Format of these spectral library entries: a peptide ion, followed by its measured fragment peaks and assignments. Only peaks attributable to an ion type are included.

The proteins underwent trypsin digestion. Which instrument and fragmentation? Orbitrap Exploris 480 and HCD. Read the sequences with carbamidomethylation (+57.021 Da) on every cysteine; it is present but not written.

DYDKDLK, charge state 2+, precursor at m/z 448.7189
129.101 : 702 <y(1)-H2O>;
130.085 : 269 <y(1)-NH3>;
136.075 : 353 <immonium Y>;
147.112 : 537 <y(1)>;
242.185 : 86 <y(2)-H2O>;
243.170 : 28 <y(2)-NH3>;
244.128 : 176 <internal DK>;
251.101 : 1000 <a(2)>;
260.195 : 596 <y(2)>;
279.096 : 102 <b(2)>;
357.211 : 40 <y(3)-H2O>;
359.154 : 228 <internal DKD>;
375.222 : 118 <y(3)>;
391.207 : 91 <y(6)^2+>;
394.121 : 46 <b(3)>;
407.192 : 20 <internal YDK>;
472.237 : 91 <internal DKDL>;
485.306 : 26 <y(4)-H2O>;
503.315 : 147 <y(4)>;
504.209 : 34 <b(4)-H2O>;
522.215 : 163 <b(4)>;
600.335 : 45 <y(5)-H2O>;
601.321 : 27 <y(5)-NH3>;
618.341 : 425 <y(5)>;
619.230 : 85 <b(5)-H2O>;
620.220 : 42 <b(5)-NH3>;
637.243 : 319 <b(5)>;
750.325 : 24 <b(6)>;
781.406 : 31 <y(6)>
Confidence: 0.99

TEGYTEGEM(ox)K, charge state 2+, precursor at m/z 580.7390
129.102 : 204 <y(1)-H2O>;
130.085 : 97 <y(1)-NH3>;
136.075 : 149 <immonium Y>;
147.112 : 148 <y(1)>;
159.075 : 58 <internal EG-CO>;
187.070 : 60 <internal EG>;
193.096 : 69 <internal GY-CO>;
203.101 : 1000 <a(2)>;
213.086 : 58 <b(2)-H2O>;
221.090 : 28 <internal GY>;
230.148 : 94 <y(2)-CH4SO>;
231.096 : 526 <b(2)>;
270.106 : 71 <b(3)-H2O>;
276.136 : 33 <y(2)-H2O>;
288.117 : 241 <b(3)>;
294.146 : 170 <y(2)>;
304.128 : 33 <internal GYT-H2O>;
322.139 : 38 <internal GYT>;
405.175 : 50 <y(3)-H2O>;
416.212 : 122 <y(4)-CH4SO>;
423.185 : 65 <y(3)>;
433.173 : 39 <b(4)-H2O>;
480.209 : 217 <y(4)>;
545.257 : 87 <y(5)-CH4SO>;
591.238 : 47 <y(5)-H2O>;
609.250 : 130 <y(5)>;
646.301 : 207 <y(6)-CH4SO>;
710.298 : 248 <y(6)>;
720.281 : 27 <b(7)-H2O>;
809.360 : 67 <y(7)-CH4SO>;
866.384 : 493 <y(8)-CH4SO>;
912.370 : 32 <y(8)-H2O>;
930.379 : 328 <y(8)>;
1059.432 : 26 <y(9)>
Confidence: 0.99

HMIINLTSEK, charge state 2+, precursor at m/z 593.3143
110.071 : 1000 <immonium H>;
129.101 : 211 <y(1)-H2O>;
130.085 : 145 <y(1)-NH3>;
147.112 : 216 <y(1)>;
171.075 : 17 <internal TS-H2O>;
189.086 : 24 <internal TS>;
200.138 : 29 <internal IN-CO>;
217.080 : 28 <internal SE>;
217.135 : 30 <internal MI-CO>;
227.174 : 18 <internal II>;
228.133 : 69 <internal IN>;
241.110 : 145 <a(2)>;
245.131 : 33 <internal MI>;
258.142 : 87 <y(2)-H2O>;
269.105 : 507 <b(2)>;
276.154 : 58 <y(2)>;
311.168 : 18 <internal NLT-H2O>;
329.181 : 22 <internal NLT>;
341.217 : 107 <internal IIN>;
345.174 : 24 <y(3)-H2O>;
363.185 : 161 <y(3)>;
364.179 : 180 <b(3)-H2O>;
382.188 : 154 <b(3)>;
403.221 : 21 <b(7)-H2O^2+>;
442.264 : 17 <internal INLT>;
454.299 : 25 <internal IINL>;
464.232 : 155 <y(4)>;
472.256 : 27 <internal MIIN>;
495.276 : 72 <b(4)>;
577.317 : 53 <y(5)>;
584.308 : 27 <parent-H2O^2+>;
584.808 : 33 <parent-NH3^2+>;
609.314 : 135 <b(5)>;
674.336 : 29 <y(6)-NH3>;
691.359 : 127 <y(6)>;
694.400 : 21 <a(6)>;
722.397 : 79 <b(6)>;
804.443 : 166 <y(7)>;
899.514 : 23 <y(8)-H2O>;
917.524 : 293 <y(8)>;
1031.547 : 19 <y(9)-NH3>;
1048.562 : 194 <y(9)>
Confidence: 0.99

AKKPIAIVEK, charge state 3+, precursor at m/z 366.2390
129.102 : 1000 <y(1)-H2O>;
130.086 : 229 <y(1)-NH3>;
147.112 : 387 <y(1)>;
183.112 : 51 <b(2)-NH3>;
200.138 : 93 <b(2)>;
258.143 : 393 <y(2)-H2O>;
276.152 : 192 <y(2)>;
282.180 : 78 <internal PIA>;
284.196 : 41 <internal AIV>;
328.233 : 42 <b(3)>;
339.238 : 52 <internal KPI>;
375.222 : 272 <y(3)>;
410.272 : 39 <internal KPIA>;
449.294 : 44 <y(8)^2+>;
467.332 : 46 <internal KKPI>;
488.305 : 152 <y(4)>;
538.370 : 61 <b(5)>;
559.341 : 165 <y(5)>;
609.404 : 59 <b(6)>;
722.486 : 44 <b(7)>;
769.480 : 105 <y(7)>
Confidence: 0.99